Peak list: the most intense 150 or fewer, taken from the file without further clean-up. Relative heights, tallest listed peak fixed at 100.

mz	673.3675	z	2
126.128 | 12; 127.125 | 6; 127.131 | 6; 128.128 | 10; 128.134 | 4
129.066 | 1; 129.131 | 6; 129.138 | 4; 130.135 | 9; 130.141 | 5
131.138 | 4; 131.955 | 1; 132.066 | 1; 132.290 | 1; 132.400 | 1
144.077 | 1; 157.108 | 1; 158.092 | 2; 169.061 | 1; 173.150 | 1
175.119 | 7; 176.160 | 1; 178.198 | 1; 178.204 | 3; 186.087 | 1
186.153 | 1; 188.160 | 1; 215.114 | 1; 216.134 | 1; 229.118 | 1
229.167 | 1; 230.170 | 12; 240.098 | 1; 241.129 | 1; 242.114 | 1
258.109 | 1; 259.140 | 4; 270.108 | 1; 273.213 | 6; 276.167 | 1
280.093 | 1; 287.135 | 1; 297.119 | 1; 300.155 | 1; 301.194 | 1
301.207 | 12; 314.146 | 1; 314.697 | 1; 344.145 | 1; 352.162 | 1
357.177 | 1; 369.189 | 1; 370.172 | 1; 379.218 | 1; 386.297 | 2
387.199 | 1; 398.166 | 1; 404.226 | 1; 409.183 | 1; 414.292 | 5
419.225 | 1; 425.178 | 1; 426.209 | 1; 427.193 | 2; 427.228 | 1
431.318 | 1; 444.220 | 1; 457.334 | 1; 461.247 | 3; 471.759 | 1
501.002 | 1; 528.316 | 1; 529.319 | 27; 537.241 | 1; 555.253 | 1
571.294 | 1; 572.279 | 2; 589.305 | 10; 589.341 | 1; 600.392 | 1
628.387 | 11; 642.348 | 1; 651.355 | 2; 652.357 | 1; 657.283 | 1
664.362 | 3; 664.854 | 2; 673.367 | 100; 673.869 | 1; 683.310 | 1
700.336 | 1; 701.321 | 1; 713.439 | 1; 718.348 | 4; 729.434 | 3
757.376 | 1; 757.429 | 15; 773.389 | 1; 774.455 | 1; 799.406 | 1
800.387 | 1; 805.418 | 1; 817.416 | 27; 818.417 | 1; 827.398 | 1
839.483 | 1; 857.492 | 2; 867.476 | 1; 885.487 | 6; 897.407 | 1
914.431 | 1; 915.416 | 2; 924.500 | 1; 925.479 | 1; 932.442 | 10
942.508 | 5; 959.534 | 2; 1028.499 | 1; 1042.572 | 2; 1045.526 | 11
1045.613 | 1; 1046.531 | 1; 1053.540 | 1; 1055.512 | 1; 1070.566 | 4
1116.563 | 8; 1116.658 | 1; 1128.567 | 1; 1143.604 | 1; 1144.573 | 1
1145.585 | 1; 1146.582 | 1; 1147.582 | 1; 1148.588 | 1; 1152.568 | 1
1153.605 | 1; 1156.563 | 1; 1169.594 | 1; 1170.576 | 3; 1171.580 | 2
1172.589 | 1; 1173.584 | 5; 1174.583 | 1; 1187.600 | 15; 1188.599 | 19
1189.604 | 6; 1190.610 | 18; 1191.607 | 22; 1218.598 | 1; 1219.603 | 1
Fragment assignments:
y(1): 175.119
y(2): 276.167
y(3): 404.226
y(4): 461.247
y(5): 589.305
y(6): 718.348
y(7): 817.416
y(8): 932.442
y(9): 1045.526
b(1): 301.207
b(2): 414.292
b(3): 529.319
b(4): 628.387
b(5): 757.429
b(6): 885.487
b(7): 942.508
b(8): 1070.566
y(1)-H2O: 157.108
y(1)-NH3: 158.092
y(2)-NH3: 259.140
y(3)-NH3: 387.199
y(4)-NH3: 444.220
y(5)-H2O: 571.294
y(5)-NH3: 572.279
y(6)-H2O: 700.336
y(6)-NH3: 701.321
y(7)-H2O: 799.406
y(7)-NH3: 800.387
y(8)-H2O: 914.431
y(8)-NH3: 915.416
y(9)-NH3: 1028.499
b(6)-H2O: 867.476
b(7)-H2O: 924.500
b(7)-NH3: 925.479
b(8)-NH3: 1053.540
b(9)-H2O: 1153.605
a(1): 273.213
a(2): 386.297
a(4): 600.392
a(5): 729.434
a(6): 857.492
a(8): 1042.572
precursor-H2O++: 664.362
precursor-NH3++: 664.854
precursor++: 673.367
int(QG): 186.087
int(ID): 229.118
int(EQ-H2O): 240.098
int(EQ): 258.109
int(GQT): 287.135
int(QGQ): 314.146
int(DVE): 344.145
int(VEQ): 357.177
intact tag: 230.170
tag reporter: 126.128
tag reporter: 127.125
tag reporter: 127.131
tag reporter: 128.128
tag reporter: 128.134
tag reporter: 129.131
tag reporter: 129.138
tag reporter: 130.135
tag reporter: 130.141
tag reporter: 131.138
precursor++ isotope: 673.869
y(7) isotope: 818.417
y(9) isotope: 1046.531
Top hit: [+229.1629]-AIDVEQGQTR
Confidence in the match: 0.99
Chemical formula: C53[13C]4H97N16[15N]O20
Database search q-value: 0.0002
Source protein: Fumarylacetoacetase (Fah, P35505)
Residues: 372-381
Measured neutral mass: 1344.720 Da

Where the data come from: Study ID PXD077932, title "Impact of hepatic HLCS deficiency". Organism(s): Mus musculus. Conditions of this sample: run type: fraction series; material: liver; genotype: Hlcs floxed; time: 24 h fasted; tmt mix: eGFP-injected control and iCre-injected Hlcs liver knockout; fraction: 11. Digest: trypsin. Instrument = Orbitrap Fusion Lumos; fragmentation = HCD.